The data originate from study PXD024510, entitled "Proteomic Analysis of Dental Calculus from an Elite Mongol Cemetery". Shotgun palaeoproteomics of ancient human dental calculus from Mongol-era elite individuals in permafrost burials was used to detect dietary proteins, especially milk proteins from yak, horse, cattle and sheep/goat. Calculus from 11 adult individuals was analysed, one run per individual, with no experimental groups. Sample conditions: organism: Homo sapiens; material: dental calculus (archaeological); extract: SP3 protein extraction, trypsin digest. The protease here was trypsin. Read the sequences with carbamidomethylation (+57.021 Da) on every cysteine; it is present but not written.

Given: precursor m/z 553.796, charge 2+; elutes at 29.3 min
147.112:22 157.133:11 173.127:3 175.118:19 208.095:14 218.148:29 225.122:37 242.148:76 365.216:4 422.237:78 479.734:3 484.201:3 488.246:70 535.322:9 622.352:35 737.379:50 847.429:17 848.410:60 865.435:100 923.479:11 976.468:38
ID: LQQDSIGFAK (confident)
Mods: none
Intensity explained: 91%
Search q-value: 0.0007
Measured neutral mass: 1105.577 Da
Stretches of unproven order: L1-Q2
Ions assigned: 147.112 y(1); 218.148 y(2); 225.122 b(2)-NH3; 242.148 b(2); 365.216 y(3); 422.237 y(4); 488.246 y(9)-H2O^2; 535.322 y(5); 622.352 y(6); 737.379 y(7); 847.429 y(8)-H2O; 848.410 y(8)-NH3; 865.435 y(8); 976.468 y(9)-NH3